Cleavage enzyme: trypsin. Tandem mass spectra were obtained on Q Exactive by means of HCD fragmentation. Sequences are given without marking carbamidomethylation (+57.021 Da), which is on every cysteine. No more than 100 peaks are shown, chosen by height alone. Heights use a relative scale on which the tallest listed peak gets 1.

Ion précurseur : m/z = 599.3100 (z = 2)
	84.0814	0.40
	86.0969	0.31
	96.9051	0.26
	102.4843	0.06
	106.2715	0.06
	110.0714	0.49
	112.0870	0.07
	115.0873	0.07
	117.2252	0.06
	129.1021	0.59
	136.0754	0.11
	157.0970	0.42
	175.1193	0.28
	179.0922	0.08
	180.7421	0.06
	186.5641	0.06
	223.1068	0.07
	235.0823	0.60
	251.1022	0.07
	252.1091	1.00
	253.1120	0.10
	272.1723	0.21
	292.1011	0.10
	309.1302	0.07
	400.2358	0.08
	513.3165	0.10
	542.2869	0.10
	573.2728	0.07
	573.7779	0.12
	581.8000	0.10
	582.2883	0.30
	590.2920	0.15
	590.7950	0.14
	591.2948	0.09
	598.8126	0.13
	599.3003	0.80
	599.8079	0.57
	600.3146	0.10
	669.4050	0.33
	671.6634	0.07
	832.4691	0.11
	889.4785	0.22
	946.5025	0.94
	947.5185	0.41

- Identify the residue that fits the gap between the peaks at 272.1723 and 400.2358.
  For a gap of 128.0635, the match is glutamine (Q), with residue mass 128.0586.

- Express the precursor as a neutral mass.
  From (m/z − 1.00728) × 2 we get 1196.605 Da.

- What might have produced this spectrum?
  NHGGYGVIQPR
Estimated confidence: confident, 99%

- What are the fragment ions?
  175.1193 y1
272.1723 y2
400.2358 y3
513.3165 y4
669.4050 y6
832.4691 y7
889.4785 y8
946.5025 y9
542.2869 y10^2+
252.1091 b2
309.1302 b3
235.0823 b2-17
292.1011 b3-17
129.1021 GV-28 internal
157.0970 GV internal
86.0969 immonium L/I
110.0714 immonium H
112.0870 immonium R-17
136.0754 immonium Y
253.1120 b2 M+1

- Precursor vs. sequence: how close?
  The calculated m/z comes out at 599.3098, for an error of +0.3 ppm.

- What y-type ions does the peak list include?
  y1, y2, y3, y4, y6, y7, y8, y9 and y10.